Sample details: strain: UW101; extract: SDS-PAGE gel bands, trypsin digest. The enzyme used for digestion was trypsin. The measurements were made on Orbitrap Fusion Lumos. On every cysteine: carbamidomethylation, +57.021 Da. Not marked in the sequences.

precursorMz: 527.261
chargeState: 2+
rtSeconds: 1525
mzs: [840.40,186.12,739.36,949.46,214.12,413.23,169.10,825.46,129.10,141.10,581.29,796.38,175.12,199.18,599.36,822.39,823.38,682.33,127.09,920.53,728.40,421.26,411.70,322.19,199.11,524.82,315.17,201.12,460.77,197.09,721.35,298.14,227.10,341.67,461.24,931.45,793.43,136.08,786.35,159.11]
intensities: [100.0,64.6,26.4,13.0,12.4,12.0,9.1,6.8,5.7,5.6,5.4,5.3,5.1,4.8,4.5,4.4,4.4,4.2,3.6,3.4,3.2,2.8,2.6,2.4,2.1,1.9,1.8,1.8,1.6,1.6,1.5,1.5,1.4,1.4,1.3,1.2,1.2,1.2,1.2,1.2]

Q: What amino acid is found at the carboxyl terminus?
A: R = arginine.

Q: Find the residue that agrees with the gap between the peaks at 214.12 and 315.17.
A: Gap: 101.05 | Match: threonine (T) | Residue mass: 101.05

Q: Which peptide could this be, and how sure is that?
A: NVTGTCVFR
P(correct): 0.99

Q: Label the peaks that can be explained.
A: 175.12: y1 +R; 322.19: y2 +F; 421.26: y3 +V; 581.29: y4 +C; 682.33: y5 +T; 341.67: y5++; 739.36: y6 +G; 840.40: y7 +T; 214.12: b2 +NV; 315.17: b3 +T; 721.35: y6-H2O; 822.39: y7-H2O; 823.38: y7-NH3; 411.70: y7-H2O++; 461.24: y8-H2O++; 197.09: b2-NH3; 298.14: b3-NH3; 186.12: a2; 201.12: internal VT

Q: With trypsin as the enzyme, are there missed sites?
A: The peptide contains none.